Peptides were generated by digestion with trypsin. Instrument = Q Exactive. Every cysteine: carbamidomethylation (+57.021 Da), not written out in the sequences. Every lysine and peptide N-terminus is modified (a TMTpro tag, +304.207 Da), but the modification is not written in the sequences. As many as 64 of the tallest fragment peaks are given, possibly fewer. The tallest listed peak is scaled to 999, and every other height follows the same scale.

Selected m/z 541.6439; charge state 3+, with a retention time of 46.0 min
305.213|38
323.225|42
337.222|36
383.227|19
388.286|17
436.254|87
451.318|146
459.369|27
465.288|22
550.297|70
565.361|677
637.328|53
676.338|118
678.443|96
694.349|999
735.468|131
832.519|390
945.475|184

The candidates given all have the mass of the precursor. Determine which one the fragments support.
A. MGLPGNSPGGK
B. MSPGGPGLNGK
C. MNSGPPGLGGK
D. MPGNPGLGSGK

Answer C: MNSGPPGLGGK. Matched b and y fragment ions: 3 for A, 3 for B, 11 for C and 2 for D.

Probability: 0.99
Marked peaks: whole tag 305.213, b1 436.254, y1 451.318, y7++ 465.288, b2 550.297, y3 565.361, b3 637.328, b4-H2O 676.338, y4 678.443, b4 694.349, y5 735.468, y6 832.519, b7 945.475